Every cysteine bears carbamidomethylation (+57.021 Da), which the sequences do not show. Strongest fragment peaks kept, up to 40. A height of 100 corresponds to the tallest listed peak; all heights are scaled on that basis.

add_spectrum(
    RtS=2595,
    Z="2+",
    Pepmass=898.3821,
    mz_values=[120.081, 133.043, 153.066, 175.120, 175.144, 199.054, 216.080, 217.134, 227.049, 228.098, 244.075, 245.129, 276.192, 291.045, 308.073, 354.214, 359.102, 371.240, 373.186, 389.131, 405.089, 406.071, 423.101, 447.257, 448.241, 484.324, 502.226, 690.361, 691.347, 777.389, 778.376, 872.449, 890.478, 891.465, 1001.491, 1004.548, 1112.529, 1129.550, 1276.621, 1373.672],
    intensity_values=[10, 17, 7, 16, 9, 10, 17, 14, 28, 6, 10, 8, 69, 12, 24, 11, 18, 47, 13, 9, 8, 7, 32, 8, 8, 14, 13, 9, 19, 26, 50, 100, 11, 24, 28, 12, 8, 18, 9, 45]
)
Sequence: CM(+15.99)DPFQEPCMLPVR (99%)
Modified residues: oxidation on M2
Formula: C75H118N20O23S4
Monoisotopic mass: 1794.7562 Da
Mass error: -3.6 ppm
Cleavages seen: 9 of 13
Observed mass: 1794.750 Da
Order not shown by the fragments: C1-M2, P8-M10, P12-V13
Fragment matches: 120.081 = immonium F, 133.043 = a1, 175.120 = y1, 217.134 = int(PF-CO), 244.075 = b2-CH4SO, 245.129 = int(PF), 308.073 = b2, 354.214 = y3-NH3, 359.102 = b3-CH4SO, 371.240 = y3, 373.186 = int(PFQ), 389.131 = int(PCM), 405.089 = b3-H2O, 423.101 = b3, 484.324 = y4, 502.226 = int(PFQE), 872.449 = y7, 1001.491 = y8, 1112.529 = y9-NH3, 1129.550 = y9, 1276.621 = y10, 1373.672 = y11

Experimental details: Material from Homo sapiens was analysed. Sample details: material: ejaculated spermatozoa. Protein digestion was performed with trypsin. The data were collected using HCD fragmentation.